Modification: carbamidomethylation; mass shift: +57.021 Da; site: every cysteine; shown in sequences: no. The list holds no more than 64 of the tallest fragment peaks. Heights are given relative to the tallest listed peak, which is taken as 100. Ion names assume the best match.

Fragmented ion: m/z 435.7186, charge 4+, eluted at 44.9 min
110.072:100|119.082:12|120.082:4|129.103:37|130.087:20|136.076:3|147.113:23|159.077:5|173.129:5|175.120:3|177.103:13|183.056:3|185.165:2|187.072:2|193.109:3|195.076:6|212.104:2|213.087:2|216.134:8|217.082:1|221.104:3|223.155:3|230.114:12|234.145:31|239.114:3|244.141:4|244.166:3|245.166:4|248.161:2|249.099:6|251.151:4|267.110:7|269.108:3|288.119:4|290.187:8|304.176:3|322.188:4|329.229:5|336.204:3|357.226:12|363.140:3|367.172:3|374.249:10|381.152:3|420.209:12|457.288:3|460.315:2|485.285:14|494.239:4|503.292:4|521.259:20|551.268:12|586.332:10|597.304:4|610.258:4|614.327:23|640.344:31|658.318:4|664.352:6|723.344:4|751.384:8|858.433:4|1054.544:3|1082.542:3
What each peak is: 110.072 imm. H, 129.103 y(1)-18, 130.087 y(1)-17, 147.113 y(1), 159.077 internal TG, 187.072 internal GE, 216.134 y(2)-18, 217.082 internal ES, 221.104 internal HT-18, 223.155 internal IH-28, 234.145 y(2), 239.114 internal HT, 244.141 b(2), 249.099 internal EH-18, 251.151 internal IH, 267.110 internal EH, 269.108 internal HM, 288.119 internal TGE, 329.229 a(3), 357.226 b(3), 420.209 y(4), 457.288 a(4), 485.285 b(4), 521.259 y(5), 586.332 a(5), 597.304 b(5)-17, 614.327 b(5), 658.318 y(6), 751.384 b(6), 858.433 y(8), 1054.544 a(9), 1082.542 b(9)
Rank 1: RSLQEHMSIHTGESK
Confidence in the match: very high, 99%
Other possibilities: none close
PTMs: none
Elemental formula: C71H118N24O25S
Intensity explained: 68%
Protein match: Zinc finger and BTB domain-containing protein 11 (ZBTB11, O95625)
Position in protein: 720-734
Order not shown by the fragments: R1-S2, S8-I9, G12-E13

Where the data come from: Organism(s): Homo sapiens. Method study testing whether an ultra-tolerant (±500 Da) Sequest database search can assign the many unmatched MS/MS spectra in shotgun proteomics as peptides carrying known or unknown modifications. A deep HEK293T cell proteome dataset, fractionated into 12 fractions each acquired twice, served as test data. Protease for the digest: trypsin. The fragments were produced by HCD.